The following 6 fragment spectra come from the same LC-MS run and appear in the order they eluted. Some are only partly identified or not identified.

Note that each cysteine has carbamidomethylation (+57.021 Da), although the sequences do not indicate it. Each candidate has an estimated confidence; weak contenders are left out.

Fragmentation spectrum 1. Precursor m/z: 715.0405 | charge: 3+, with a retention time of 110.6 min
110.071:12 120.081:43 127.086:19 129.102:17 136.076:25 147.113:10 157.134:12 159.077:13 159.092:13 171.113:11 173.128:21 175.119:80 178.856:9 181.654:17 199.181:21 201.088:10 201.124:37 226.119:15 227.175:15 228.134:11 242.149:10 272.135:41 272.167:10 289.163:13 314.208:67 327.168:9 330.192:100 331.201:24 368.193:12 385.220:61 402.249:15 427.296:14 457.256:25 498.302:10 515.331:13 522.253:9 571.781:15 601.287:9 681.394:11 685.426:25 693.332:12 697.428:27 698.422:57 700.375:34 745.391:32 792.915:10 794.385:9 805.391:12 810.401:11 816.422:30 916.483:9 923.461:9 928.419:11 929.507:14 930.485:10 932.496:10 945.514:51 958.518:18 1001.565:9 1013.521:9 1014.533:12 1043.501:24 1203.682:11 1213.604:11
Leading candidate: EAFGHFPTGVVAIAAEVDGVR with an M+1 precursor (confidence 0.75); alternatively anything else (confidence 0.25)
Observed mass: 2142.100 Da (M+1 peak)
Peak labels: 175.119 [y(1)] | 745.391 [y(7)] | 816.422 [y(8)] | 929.507 [y(9)] | 201.088 [b(2)] | 1043.501 [b(10)] | 522.253 [b(10)(2+)] | 571.781 [b(11)(2+)] | 1213.604 [b(12)] | 110.071 [Imm-H] | 120.081 [Imm-F]

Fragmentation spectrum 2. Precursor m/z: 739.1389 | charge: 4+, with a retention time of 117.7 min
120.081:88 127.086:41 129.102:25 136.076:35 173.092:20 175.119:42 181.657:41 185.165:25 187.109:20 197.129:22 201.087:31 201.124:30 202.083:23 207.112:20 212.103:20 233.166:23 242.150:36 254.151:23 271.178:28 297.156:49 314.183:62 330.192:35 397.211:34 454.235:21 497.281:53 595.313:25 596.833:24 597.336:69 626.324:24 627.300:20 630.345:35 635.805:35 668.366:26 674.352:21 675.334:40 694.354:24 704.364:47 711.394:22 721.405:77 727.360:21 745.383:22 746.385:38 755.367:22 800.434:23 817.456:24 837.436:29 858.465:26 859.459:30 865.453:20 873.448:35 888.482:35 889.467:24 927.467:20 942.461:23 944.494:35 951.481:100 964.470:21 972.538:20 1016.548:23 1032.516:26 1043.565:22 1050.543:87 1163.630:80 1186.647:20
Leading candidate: VDPAADPAVAGLLGCGVMAGLGAAINTGGVTR with an M+2 precursor (confidence 0.90)
Molecular formula: C125H211N37O41S2
Calculated monoisotopic mass: 2950.5005 Da
Explained intensity: 13%
Protein match: S-nitrosomycothiol reductase MscR (mscR, O53533)
Observed mass: 2952.526 Da (M+2 peak)
Peak labels: 175.119 [y(1)] | 704.364 [y(7)] | 817.456 [y(8)] | 888.482 [y(9)] | 1016.548 [y(11)] | 1186.647 [y(13)] | 454.235 [b(5)] | 964.470 [b(11)] | 800.434 [y(8)-NH3] | 187.109 [a(2)]

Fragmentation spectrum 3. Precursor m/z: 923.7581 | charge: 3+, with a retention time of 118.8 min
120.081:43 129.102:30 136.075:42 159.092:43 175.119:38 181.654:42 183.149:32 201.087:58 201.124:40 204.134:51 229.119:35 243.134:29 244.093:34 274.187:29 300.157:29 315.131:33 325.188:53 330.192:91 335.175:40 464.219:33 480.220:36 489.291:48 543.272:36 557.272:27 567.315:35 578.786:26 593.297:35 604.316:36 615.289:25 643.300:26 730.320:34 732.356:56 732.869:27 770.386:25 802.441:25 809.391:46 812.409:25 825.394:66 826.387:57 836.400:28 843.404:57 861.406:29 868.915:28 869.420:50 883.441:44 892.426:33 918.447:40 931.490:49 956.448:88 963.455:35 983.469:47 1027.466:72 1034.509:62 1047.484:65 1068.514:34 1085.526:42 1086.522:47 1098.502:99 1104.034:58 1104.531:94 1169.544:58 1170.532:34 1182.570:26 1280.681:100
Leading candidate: WANATADLLEAEADQAAAM[Oxidation]MTLEMGK with an M+1 precursor (confidence 0.75); alternatively WANATADLLEAEADQAAAMM[Oxidation]TLEMGK with an M+1 precursor (confidence 0.10)
Same sequence; the site is what is uncertain.
Protein match: Succinate-semialdehyde dehydrogenase [NADP(+)] 1 (gabD1, P9WNX9)
Observed mass: 2768.252 Da (M+1 peak)
Peak labels, assuming the first: 204.134 [y(2)] | 335.175 [y(3)] | 464.219 [y(4)] | 809.391 [y(7)] | 1027.466 [y(9)] | 1098.502 [y(10)] | 1169.544 [y(11)] | 615.289 [b(6)] | 730.320 [b(7)] | 843.404 [b(8)] | 1085.526 [b(10)] | 129.102 [y(1)-H2O] | 892.426 [y(8)-CH4SO] | 1034.509 [y(10)-CH4SO] | 825.394 [b(8)-H2O] | 1068.514 [b(10)-NH3] | 300.157 [ADL internal] | 315.131 [ADQ internal] | 159.092 [Imm-W] | 1086.522 [b(10) iso1]

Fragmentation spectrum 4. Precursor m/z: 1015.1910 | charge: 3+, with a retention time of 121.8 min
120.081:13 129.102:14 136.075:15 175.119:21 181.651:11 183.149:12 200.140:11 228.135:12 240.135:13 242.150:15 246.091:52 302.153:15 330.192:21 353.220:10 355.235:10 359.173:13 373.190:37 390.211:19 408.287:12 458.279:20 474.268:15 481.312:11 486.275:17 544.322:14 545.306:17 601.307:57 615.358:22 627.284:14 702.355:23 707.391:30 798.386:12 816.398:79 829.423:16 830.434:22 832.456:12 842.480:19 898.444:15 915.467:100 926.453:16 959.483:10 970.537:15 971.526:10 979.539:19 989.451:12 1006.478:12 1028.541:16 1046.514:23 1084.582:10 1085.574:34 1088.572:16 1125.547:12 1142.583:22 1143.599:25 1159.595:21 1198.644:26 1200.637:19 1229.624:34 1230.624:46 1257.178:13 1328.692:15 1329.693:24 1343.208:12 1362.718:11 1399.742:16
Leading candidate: MNLGDLTN[Deamidated]FVEKPLAAVSNIVNTPNSAGR (confidence 0.40); alternatively MNLGDLTNFVEKPLAAVSN[Deamidated]IVNTPNSAGR (confidence 0.15); alternatively anything else (confidence 0.45)
Same sequence; the site is what is uncertain.
Observed mass: 3042.551 Da
Peak labels, assuming the first: 175.119 [y(1)] | 390.211 [y(4)] | 601.307 [y(6)] | 702.355 [y(7)] | 816.398 [y(8)] | 915.467 [y(9)] | 1028.541 [y(10)] | 1142.583 [y(11)] | 1229.624 [y(12)] | 1328.692 [y(13)] | 1399.742 [y(14)] | 1200.637 [y(23)(2+)] | 1257.178 [y(24)(2+)] | 1343.208 [y(26)(2+)] | 246.091 [b(2)] | 359.173 [b(3)] | 373.190 [y(4)-NH3] | 798.386 [y(8)-H2O] | 898.444 [y(9)-NH3] | 832.456 [y(17)-NH3(2+)] | 627.284 [b(6)-NH3] | 989.451 [b(9)-H2O] | 200.140 [NL-CO internal] | 228.135 [NL internal] | 242.150 [AAV internal] | 353.220 [PLAA internal] | 355.235 [LAAV internal] | 120.081 [Imm-F] | 1230.624 [y(12) iso1] | 1329.693 [y(13) iso1]

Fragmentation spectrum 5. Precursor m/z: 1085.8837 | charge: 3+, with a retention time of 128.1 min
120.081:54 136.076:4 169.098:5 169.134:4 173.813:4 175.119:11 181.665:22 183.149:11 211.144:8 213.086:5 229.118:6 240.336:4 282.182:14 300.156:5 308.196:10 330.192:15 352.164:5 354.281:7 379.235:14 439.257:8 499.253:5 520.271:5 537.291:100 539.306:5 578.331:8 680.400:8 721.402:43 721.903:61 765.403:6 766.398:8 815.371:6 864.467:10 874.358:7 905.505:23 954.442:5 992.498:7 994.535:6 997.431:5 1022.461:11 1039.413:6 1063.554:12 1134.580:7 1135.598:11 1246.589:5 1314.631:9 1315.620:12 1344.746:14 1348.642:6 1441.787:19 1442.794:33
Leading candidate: APLLDGIDEFDAGFFGFPPLAAQVLDPQHR with an M+2 precursor (confidence 0.90)
Molecular formula: C152H221N37O43
Calculated monoisotopic mass: 3252.6244 Da
Explained intensity: 70%
Protein match: Phenolphthiocerol/phthiocerol polyketide synthase subunit E (ppsE, P9WQE1)
Observed mass: 3254.629 Da (M+2 peak)
Peak labels: 175.119 [y(1)] | 537.291 [y(4)] | 765.403 [y(6)] | 864.467 [y(7)] | 1063.554 [y(9)] | 1344.746 [y(12)] | 1441.787 [y(13)] | 721.402 [y(13)(2+)] | 169.098 [b(2)] | 282.182 [b(3)] | 680.400 [b(7)] | 1314.631 [b(13)] | 520.271 [y(4)-NH3] | 183.149 [PL-CO internal] | 211.144 [PL internal] | 213.086 [DP internal] | 229.118 [LD internal] | 308.196 [PPL internal] | 352.164 [GFF internal] | 379.235 [PPLA internal] | 439.257 [PLLD internal] | 578.331 [PPLAAQ internal] | 120.081 [Imm-F] | 721.903 [y(13)(2+) iso1] | 1442.794 [y(13) iso1]

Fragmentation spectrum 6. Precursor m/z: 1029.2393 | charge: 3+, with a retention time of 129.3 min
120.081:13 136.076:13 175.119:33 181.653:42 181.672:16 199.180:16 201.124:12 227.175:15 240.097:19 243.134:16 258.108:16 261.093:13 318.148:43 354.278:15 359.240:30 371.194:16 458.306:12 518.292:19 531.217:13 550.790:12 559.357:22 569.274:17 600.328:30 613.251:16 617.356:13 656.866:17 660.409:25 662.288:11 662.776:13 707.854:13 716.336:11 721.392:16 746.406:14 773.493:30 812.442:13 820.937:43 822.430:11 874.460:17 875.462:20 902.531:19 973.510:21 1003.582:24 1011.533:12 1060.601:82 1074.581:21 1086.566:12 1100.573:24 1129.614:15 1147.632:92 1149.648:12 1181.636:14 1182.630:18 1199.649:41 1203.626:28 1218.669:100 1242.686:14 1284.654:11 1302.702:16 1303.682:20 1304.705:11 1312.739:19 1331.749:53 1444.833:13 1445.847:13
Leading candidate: LIMGTGGATNLAVLEQALIASGTELTTVAIR with an M+1 precursor (confidence 0.99)
Molecular formula: C134H234N36O44S
Calculated monoisotopic mass: 3083.6900 Da
Explained intensity: 55%
Protein match: Thiazole synthase (thiG, P9WG73)
Observed mass: 3084.696 Da (M+1 peak)
Peak labels: 175.119 [y(1)] | 359.240 [y(3)] | 458.306 [y(4)] | 559.357 [y(5)] | 660.409 [y(6)] | 773.493 [y(7)] | 902.531 [y(8)] | 1003.582 [y(9)] | 1060.601 [y(10)] | 1147.632 [y(11)] | 1218.669 [y(12)] | 1331.749 [y(13)] | 1444.833 [y(14)] | 227.175 [b(2)] | 1100.573 [b(12)] | 1199.649 [b(13)] | 1312.739 [b(14)] | 1129.614 [y(11)-H2O] | 1011.533 [b(11)-H2O] | 1181.636 [b(13)-H2O] | 1182.630 [b(13)-NH3] | 199.180 [a(2)] | 201.124 [TV internal] | 240.097 [EQ-H2O internal] | 243.134 [LE internal] | 258.108 [EQ internal] | 371.194 [LEQ internal] | 1445.847 [y(14) iso1]

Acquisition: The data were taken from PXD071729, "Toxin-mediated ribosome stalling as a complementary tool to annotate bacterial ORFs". The specimen is from Mycobacterium tuberculosis H37Rv. enzyme=trypsin. Run on Orbitrap Eclipse.